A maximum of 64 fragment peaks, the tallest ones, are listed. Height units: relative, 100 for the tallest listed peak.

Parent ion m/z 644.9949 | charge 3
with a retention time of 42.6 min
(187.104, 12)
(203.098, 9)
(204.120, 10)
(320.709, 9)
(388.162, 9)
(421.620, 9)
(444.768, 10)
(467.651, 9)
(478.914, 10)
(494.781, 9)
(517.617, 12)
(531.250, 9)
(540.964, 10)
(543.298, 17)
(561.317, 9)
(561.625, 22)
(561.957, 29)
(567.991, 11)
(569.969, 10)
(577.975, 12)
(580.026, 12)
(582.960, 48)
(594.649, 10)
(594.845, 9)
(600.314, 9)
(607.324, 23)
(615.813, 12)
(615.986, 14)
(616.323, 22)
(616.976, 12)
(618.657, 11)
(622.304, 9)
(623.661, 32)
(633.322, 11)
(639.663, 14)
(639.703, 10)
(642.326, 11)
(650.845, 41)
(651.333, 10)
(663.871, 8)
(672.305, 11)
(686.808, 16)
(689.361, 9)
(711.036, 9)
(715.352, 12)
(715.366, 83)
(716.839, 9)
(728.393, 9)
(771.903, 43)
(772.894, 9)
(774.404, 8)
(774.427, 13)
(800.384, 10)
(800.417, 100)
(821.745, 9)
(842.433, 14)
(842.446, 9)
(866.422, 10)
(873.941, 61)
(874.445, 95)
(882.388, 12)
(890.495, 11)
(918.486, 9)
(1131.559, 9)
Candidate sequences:
1. SVM(+15.99)GLESQIGDC(+57.02)IVRPR, fairly high
PTMs: oxidation on M3 and carbamidomethylation on C12; Formula: C79H137N25O27S2; Precursor mass error: +3.7 ppm; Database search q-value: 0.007; Observed mass: 1931.963 Da; Stretches of unproven order: I9-R17
Peaks accounted for:
ion	m/z
y9^2	543.298
y15^3	582.960
y10^2	607.324
y16^3	615.986
y16^3 iso1	616.323
p-CH4SO^3	623.661
y11-NH3^2	642.326
y11^2	650.845
y12^2	715.366
y13^2	771.903
y14^2	800.417
y15^2	873.941
y15^2 iso1	874.445

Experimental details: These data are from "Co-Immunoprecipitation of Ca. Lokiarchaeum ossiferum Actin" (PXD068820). The analysed material came from Candidatus Lokiarchaeum ossiferum. Recorded for this sample: material: formaldehyde-crosslinked cell lysate; treatment: anti-Lokiactin antibody pull-down; extract: immunoprecipitation, on-bead digest. Proteins were digested with trypsin. Source instrument: timsTOF HT.